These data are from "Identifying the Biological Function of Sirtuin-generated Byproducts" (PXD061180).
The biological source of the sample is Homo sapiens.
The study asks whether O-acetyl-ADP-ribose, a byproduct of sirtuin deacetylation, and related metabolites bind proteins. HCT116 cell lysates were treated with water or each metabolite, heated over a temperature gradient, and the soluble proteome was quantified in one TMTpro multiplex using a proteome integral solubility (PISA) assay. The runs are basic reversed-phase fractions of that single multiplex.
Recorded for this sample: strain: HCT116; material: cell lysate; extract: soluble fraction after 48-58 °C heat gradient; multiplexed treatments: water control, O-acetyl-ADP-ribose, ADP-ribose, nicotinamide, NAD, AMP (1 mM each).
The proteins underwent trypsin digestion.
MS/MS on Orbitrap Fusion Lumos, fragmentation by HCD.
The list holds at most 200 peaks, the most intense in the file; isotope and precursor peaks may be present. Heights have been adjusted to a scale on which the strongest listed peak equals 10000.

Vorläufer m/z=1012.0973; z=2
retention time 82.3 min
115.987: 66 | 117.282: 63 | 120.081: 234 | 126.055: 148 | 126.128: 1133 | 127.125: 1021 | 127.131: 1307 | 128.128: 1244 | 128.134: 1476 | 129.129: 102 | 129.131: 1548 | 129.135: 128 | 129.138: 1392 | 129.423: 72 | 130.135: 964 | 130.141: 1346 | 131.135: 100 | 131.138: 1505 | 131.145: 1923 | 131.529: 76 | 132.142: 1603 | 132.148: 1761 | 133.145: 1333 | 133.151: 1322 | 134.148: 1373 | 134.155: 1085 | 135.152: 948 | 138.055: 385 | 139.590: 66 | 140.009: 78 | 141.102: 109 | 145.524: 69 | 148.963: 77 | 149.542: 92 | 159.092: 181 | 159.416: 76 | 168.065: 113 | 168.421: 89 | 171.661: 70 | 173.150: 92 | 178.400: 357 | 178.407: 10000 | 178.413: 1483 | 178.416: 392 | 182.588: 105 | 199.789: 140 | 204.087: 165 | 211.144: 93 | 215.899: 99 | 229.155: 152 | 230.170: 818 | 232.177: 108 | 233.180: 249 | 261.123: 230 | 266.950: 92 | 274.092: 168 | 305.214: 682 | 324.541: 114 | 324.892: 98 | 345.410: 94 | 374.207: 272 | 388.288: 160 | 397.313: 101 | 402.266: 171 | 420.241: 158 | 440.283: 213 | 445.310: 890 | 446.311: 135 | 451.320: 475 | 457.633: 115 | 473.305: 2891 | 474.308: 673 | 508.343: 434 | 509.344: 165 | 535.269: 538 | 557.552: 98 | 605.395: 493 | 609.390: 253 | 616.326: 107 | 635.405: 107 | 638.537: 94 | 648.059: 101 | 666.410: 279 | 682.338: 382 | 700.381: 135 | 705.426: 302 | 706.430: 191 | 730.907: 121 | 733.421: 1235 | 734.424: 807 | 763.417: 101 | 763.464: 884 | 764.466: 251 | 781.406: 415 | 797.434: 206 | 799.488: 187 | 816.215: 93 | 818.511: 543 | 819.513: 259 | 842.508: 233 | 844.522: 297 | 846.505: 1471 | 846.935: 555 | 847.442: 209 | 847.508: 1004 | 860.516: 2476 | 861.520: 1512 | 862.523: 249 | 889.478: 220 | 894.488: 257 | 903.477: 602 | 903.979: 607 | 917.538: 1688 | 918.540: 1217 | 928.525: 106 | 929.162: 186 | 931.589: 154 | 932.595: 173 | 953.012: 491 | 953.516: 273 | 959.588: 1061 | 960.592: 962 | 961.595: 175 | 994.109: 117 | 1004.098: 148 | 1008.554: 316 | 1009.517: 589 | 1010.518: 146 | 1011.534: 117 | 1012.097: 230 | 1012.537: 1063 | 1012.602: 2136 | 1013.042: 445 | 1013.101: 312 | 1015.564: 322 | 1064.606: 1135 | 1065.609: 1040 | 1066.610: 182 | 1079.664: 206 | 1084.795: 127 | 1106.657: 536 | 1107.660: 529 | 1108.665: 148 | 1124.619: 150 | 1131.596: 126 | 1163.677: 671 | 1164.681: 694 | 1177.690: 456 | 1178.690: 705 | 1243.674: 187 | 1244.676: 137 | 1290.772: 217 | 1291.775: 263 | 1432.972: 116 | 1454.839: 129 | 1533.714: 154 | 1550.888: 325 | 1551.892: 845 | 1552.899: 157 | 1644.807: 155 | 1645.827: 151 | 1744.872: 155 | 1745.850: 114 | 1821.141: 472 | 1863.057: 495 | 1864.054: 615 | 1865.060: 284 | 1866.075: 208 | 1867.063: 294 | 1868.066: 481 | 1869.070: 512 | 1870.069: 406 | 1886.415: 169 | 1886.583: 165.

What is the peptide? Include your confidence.
1) (+304.21)-PAPYIIFGPPGTGK(+304.21) | near certain

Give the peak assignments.
| m/z | ion |
|---|---|
| 473.305 | b2 |
| 860.516 | y6 |
| 131.145 | tag reporter |
| 132.148 | tag reporter |
| 917.538 | y7 |
| 132.142 | tag reporter |
| 129.131 | tag reporter |
| 861.520 | y6 iso1 |
| 131.138 | tag reporter |
| 128.134 | tag reporter |
| 846.505 | b5 |
| 129.138 | tag reporter |
| 134.148 | tag reporter |
| 130.141 | tag reporter |
| 133.145 | tag reporter |
| 133.151 | tag reporter |
| 127.131 | tag reporter |
| 128.128 | tag reporter |
| 733.421 | b4 |
| 918.540 | y7 iso1 |
| 1064.606 | y8 |
| 126.128 | tag reporter |
| 134.155 | tag reporter |
| 959.588 | b6 |
| 1065.609 | y8 iso1 |
| 127.125 | tag reporter |
| 847.508 | b5 iso1 |
| 130.135 | tag reporter |
| 960.592 | b6 iso1 |
| 135.152 | tag reporter |
| 445.310 | a2 |
| 763.464 | y5 |
| 734.424 | b4 iso1 |
| 1164.681 | b8 iso1 |
| 305.214 | tag ion |
| 474.308 | b2 iso1 |
| 1163.677 | b8 |
| 818.511 | a5 |
| 1106.657 | b7 |
| 1107.660 | b7 iso1 |
| 451.320 | y1 |
| 1177.690 | y9 |
| 508.343 | y2 |
| 1550.888 | y12 |
| 705.426 | a4 |
| 666.410 | y4 |
| 374.207 | int PYI |
| 1291.775 | y10 iso1 |
| 819.513 | a5 iso1 |
| 609.390 | y3 |
| 764.466 | y5 iso1 |
| 862.523 | y6 iso2 |
| 120.081 | F immonium |
| 842.508 | y6-H2O |
| 1012.097 | prec++ |
| 1290.772 | y10 |
| 706.430 | a4 iso1 |
| 1066.610 | y8 iso2 |
| 961.595 | b6 iso2 |
| 932.595 | a6 iso1 |
| 402.266 | b1 |
| 509.344 | y2 iso1 |
| 931.589 | a6 |
| 1108.665 | b7 iso2 |
| 446.311 | a2 iso1 |
| 129.135 | tag reporter |
| 129.129 | tag reporter |
| 131.135 | tag reporter |